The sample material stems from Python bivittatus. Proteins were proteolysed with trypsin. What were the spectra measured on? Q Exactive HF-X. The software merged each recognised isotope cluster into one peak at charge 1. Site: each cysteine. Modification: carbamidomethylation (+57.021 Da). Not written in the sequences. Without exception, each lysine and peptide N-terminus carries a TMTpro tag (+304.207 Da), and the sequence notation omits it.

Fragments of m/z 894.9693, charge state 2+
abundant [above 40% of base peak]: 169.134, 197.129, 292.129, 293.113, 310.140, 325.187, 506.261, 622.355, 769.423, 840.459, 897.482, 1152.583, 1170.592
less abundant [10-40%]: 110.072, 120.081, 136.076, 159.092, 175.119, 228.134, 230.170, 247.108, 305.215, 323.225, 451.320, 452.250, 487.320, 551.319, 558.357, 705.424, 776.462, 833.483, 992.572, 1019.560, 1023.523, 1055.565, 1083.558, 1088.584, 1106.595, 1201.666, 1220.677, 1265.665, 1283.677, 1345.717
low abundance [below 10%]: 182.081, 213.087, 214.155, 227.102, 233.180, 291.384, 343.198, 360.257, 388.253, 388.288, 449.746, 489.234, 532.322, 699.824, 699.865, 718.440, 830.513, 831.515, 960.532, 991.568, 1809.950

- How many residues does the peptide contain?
  13 residues.

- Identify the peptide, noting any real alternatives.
  M[Oxidation]VAFAGWSLPVQY (99%)

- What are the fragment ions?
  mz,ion
120.08,immonium F
136.08,immonium Y
159.09,immonium W
169.13,int. PV-CO
182.08,y1
197.13,int. PV
228.13,int. VQ
292.13,y2-H2O
293.11,y2-NH3
305.22,cleaved tag
310.14,y2
325.19,int. PVQ
452.25,b1
487.32,b2-CH4SO
489.23,y4-NH3
506.26,y4
551.32,b2
558.36,b3-CH4SO
622.36,b3
705.42,b4-CH4SO
769.42,b4
776.46,b5-CH4SO
833.48,b6-CH4SO
840.46,b5
897.48,b6
1019.56,b7-CH4SO
1055.57,a7
1083.56,b7
1106.60,b8-CH4SO
1152.58,b8-H2O
1170.59,b8
1265.67,b9-H2O
1283.68,b9

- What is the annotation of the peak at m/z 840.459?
  The signal at m/z 840.459 corresponds to b5, namely the first 5 residues (MVAFA), charge 1+.

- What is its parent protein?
  Aminomethyltransferase (AMT, A0A9F2KW34), residues 51 to 63.

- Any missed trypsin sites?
  None were missed.